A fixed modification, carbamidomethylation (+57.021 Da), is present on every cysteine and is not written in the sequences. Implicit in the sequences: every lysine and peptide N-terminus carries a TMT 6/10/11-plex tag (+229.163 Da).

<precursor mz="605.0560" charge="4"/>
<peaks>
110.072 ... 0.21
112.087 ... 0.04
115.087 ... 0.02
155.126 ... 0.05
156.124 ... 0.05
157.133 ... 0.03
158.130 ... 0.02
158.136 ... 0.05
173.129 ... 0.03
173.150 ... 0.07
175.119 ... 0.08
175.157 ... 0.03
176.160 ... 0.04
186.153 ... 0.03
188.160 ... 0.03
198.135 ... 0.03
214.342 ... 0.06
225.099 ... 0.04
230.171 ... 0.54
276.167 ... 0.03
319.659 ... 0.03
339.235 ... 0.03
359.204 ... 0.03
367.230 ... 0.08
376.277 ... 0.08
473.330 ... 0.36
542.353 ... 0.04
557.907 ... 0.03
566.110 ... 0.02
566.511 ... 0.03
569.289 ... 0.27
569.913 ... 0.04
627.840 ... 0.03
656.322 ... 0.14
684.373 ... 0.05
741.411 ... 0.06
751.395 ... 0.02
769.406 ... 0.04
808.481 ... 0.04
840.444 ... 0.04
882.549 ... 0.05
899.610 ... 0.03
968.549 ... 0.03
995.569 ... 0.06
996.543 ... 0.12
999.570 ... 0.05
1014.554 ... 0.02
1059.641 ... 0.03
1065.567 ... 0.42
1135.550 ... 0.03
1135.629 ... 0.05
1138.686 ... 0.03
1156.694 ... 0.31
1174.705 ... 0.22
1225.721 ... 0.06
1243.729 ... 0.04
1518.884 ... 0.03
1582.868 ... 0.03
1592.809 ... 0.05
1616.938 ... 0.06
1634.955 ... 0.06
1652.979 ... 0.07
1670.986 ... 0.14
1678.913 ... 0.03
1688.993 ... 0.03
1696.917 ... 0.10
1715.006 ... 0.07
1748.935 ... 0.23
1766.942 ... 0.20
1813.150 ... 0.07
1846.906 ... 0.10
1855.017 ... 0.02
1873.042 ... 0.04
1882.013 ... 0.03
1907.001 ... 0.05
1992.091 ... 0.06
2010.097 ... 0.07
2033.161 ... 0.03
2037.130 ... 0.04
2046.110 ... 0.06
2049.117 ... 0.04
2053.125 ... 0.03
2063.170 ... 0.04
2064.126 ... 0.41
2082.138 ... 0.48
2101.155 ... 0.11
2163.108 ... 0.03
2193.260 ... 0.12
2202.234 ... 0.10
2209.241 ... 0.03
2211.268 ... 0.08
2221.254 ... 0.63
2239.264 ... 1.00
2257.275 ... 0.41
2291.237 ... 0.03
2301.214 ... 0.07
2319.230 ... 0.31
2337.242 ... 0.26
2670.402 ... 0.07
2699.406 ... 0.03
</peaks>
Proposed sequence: HSDSIARS(ph)PCKS(ph)PK, 99%
Mods: phosphorylation on S8 and phosphorylation on S12 | Calculated monoisotopic mass: 2416.1944 Da | Precursor error: +0.2 ppm | Share of listed intensity explained: 29% | Cleavages seen: 9 of 13 | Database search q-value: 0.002 | Protein's organism: Homo sapiens | Precursor neutral mass: 2416.195 Da
Fragment annotation: {"376.277": "y1 +K", "473.330": "y2 +P", "627.840": "y6 2+", "367.230": "b1 +H", "569.289": "b3 +SD", "656.322": "b4 +S", "769.406": "b5 +I", "840.444": "b6 +A", "996.543": "b7 +R", "542.353": "y3-H3PO4", "899.610": "y4-H3PO4", "1059.641": "y5-H3PO4", "1156.694": "y6-H3PO4", "319.659": "b4-H2O 2+", "751.395": "b5-H2O", "1065.567": "b8-H3PO4", "1846.906": "b12-H3PO4", "339.235": "a1", "741.411": "a5", "968.549": "a7", "110.072": "Imm-H", "112.087": "Imm-R-NH3", "230.171": "cleaved tag"}

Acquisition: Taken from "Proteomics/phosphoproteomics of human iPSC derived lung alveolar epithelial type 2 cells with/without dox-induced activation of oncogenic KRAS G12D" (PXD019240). This sample is of Homo sapiens origin. Cleavage enzyme: trypsin. MS used: Q Exactive HF-X. Fragment peaks have been charge-reduced to 1+ wherever their charge could be determined.